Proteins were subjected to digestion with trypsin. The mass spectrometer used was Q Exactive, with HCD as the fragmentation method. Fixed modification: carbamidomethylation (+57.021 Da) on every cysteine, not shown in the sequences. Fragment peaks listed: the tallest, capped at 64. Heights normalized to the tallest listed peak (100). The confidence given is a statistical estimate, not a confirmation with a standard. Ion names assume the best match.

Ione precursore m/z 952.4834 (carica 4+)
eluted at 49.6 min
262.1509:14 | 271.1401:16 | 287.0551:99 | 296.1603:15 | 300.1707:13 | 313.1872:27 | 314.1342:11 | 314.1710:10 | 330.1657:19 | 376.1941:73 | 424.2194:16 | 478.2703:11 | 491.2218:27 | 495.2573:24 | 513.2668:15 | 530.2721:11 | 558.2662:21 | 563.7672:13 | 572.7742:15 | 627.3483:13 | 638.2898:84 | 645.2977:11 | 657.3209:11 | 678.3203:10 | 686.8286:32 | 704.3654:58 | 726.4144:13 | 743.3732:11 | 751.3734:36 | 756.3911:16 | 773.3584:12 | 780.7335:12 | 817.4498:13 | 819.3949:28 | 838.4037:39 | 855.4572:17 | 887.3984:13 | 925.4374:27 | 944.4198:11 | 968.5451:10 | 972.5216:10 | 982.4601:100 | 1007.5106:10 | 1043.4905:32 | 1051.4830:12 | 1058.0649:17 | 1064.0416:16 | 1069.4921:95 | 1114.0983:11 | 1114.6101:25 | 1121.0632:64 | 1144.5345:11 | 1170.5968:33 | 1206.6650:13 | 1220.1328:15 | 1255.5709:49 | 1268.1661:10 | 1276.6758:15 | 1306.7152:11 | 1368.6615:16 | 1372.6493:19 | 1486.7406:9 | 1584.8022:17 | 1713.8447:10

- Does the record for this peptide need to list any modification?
  No, none to report.

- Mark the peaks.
  y2 at 262.1509, int. NGV at 271.1401, int. LW at 300.1707, int. NVV at 313.1872, int. TLD at 330.1657, y3 at 376.1941, y4 at 491.2218, a5 at 530.2721, b5 at 558.2662, b12-H2O 2+ at 563.7672, b12 2+ at 572.7742, y5 at 638.2898, b6 at 645.2977, b14-NH3 2+ at 678.3203, b14 2+ at 686.8286, b15 2+ at 743.3732, y6 at 751.3734, b8 at 773.3584, b23 3+ at 780.7335, y7 at 838.4037, b9 at 887.3984, y8 at 925.4374, b10 at 944.4198, y9 at 982.4601, b11 at 1043.4905, y10-H2O at 1051.4830, b21 2+ at 1064.0416, y10 at 1069.4921, b22 2+ at 1121.0632, b12 at 1144.5345, b23 2+ at 1170.5968, b24 2+ at 1220.1328, y11 at 1255.5709, b25-NH3 2+ at 1268.1661, b25 2+ at 1276.6758, y12 at 1368.6615, b14 at 1372.6493, b16 at 1584.8022, b17 at 1713.8447

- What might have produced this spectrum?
  SGIYHSGANGVTLDLVEGDKINVVLWSGSSIFDNSR - 99%